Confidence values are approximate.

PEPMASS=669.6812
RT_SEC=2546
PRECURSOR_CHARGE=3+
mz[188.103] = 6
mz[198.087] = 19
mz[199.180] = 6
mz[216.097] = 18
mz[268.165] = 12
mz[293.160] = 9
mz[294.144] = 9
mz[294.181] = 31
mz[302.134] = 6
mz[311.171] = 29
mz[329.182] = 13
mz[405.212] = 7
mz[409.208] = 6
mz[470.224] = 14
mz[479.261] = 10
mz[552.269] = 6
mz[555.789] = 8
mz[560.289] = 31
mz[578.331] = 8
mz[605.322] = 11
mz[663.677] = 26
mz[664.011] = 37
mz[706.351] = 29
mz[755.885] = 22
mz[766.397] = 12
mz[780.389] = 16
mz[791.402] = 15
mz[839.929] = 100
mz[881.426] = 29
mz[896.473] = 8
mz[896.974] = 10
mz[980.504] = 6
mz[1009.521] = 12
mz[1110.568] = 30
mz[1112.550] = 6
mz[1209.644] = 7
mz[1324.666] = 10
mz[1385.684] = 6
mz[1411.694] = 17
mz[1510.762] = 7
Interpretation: QSLPAVSDVTKDTLEEFK - secure, 99%
Formula: C88H143N21O32 | Theoretical neutral mass: 2006.0208 Da | Precursor mass error: +0.5 ppm | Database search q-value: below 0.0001 | Organism: Chaetomium thermophilum
Ion assignments:
m/z 839.929: y15++
m/z 664.011: prec-NH3+++
m/z 560.289: y15+++
m/z 294.181: y2
m/z 1110.568: y9
m/z 706.351: y12++
m/z 311.171: b3-H2O
m/z 881.426: y7
m/z 663.677: prec-H2O+++
m/z 755.885: y13++
m/z 198.087: b2-H2O
m/z 216.097: b2
m/z 1411.694: y12
m/z 780.389: b8-H2O
m/z 791.402: y14++
m/z 470.224: PAVSD internal
m/z 329.182: b3
m/z 1009.521: y8
m/z 268.165: PAV internal
m/z 766.397: y6
m/z 605.322: y10++
m/z 896.974: y16++ iso1
m/z 1324.666: y11
m/z 479.261: b5-H2O
m/z 578.331: b6-H2O
m/z 555.789: y9++
m/z 896.473: y16++
m/z 1209.644: y10
m/z 405.212: y3-H2O
m/z 1510.762: y13
m/z 409.208: b4-NH3
m/z 552.269: y4
m/z 302.134: VSD internal
m/z 980.504: b10-H2O
m/z 188.103: a2

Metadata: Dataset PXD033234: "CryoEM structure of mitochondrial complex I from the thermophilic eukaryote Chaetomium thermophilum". The sample was taken from Thermochaetoides thermophila. Conditions of this sample: material: purified mitochondrial complex I. For digestion, trypsin was used. Fragmentation: HCD; instrument: Orbitrap Fusion Lumos.